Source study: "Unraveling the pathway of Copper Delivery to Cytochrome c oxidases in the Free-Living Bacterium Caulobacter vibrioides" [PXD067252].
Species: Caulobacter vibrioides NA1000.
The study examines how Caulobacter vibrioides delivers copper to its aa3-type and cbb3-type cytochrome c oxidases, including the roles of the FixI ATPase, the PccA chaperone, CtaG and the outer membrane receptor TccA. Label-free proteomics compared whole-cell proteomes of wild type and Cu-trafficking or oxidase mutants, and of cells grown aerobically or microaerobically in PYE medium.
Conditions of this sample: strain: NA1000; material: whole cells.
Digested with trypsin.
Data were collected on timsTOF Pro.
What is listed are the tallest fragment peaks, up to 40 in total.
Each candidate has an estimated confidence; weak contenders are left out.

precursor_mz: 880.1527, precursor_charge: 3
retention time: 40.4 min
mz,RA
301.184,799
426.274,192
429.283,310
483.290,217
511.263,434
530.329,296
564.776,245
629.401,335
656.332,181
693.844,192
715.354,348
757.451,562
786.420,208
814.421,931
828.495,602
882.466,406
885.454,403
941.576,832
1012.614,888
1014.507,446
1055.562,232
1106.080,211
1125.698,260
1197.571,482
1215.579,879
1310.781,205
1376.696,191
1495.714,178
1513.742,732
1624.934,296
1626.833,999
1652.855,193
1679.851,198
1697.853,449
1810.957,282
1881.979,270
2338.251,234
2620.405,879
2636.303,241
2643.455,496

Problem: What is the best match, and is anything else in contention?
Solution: {"DRPAAFGVAENSLGQIALAQVTKPGK": 0.99}

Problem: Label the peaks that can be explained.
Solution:
- y3, 301.184
- internal QIAL, 426.274
- y4, 429.283
- b5, 511.263
- y5, 530.329
- b11^2, 564.776
- y6, 629.401
- b7, 715.354
- y7, 757.451
- b8, 814.421
- y8, 828.495
- b9, 885.454
- y9, 941.576
- y10, 1012.614
- b10, 1014.507
- y11, 1125.698
- b12-H2O, 1197.571
- b12, 1215.579
- y13, 1310.781
- b15-H2O, 1495.714
- b15, 1513.742
- y16, 1624.934
- b16, 1626.833
- b17-H2O, 1679.851
- b17, 1697.853
- b18, 1810.957
- b19, 1881.979
- b23, 2338.251